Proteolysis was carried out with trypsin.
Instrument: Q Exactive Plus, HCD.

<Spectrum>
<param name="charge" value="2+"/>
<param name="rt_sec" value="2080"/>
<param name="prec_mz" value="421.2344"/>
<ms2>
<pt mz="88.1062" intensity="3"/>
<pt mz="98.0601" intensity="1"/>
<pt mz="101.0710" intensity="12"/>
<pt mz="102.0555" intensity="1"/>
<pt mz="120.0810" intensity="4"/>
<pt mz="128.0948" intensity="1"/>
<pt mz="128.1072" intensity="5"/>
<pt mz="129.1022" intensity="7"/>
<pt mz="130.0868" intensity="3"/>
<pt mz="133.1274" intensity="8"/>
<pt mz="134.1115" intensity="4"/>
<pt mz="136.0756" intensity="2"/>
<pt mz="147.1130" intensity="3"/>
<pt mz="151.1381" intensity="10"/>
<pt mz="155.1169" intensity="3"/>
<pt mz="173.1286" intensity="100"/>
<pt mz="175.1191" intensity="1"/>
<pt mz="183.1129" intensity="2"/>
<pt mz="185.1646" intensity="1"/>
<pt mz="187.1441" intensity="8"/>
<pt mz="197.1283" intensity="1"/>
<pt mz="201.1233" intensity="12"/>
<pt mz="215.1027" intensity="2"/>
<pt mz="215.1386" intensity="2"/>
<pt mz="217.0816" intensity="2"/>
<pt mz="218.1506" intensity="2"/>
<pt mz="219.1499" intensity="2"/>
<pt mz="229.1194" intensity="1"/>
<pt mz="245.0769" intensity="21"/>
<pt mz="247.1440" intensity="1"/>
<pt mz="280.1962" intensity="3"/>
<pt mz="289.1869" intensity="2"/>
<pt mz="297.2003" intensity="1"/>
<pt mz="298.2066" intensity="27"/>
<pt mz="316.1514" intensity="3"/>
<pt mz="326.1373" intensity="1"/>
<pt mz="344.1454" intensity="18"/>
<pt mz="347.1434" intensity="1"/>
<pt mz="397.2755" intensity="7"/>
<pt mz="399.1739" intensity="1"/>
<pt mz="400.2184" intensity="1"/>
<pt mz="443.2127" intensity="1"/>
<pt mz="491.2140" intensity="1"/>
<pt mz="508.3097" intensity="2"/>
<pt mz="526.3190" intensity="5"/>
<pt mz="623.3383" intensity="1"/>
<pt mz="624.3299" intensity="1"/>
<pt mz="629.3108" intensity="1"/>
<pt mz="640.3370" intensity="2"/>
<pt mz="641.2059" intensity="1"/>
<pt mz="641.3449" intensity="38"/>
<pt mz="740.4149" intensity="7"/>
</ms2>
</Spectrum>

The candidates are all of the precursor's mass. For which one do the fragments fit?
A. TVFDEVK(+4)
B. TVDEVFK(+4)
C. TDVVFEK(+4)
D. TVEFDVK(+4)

Candidate B, TVDEVFK(+4). Matches among the b and y ions: 4 for A, 8 for B, 5 for C and 4 for D.

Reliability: 99%
Fragment ions: 151.1381 = y1 | 298.2066 = y2 | 397.2755 = y3 | 526.3190 = y4 | 641.3449 = y5 | 740.4149 = y6 | 201.1233 = b2 | 316.1514 = b3 | 133.1274 = y1-H2O | 134.1115 = y1-NH3 | 280.1962 = y2-H2O | 508.3097 = y4-H2O | 623.3383 = y5-H2O | 183.1129 = b2-H2O | 173.1286 = a2 | 215.1027 = int(VD) | 217.0816 = int(DE-CO) | 219.1499 = int(VF-CO) | 229.1194 = int(EV) | 245.0769 = int(DE) | 247.1440 = int(VF) | 326.1373 = int(VDE-H2O) | 344.1454 = int(VDE) | 443.2127 = int(VDEV) | 491.2140 = int(DEVF) | 102.0555 = immonium E | 120.0810 = immonium F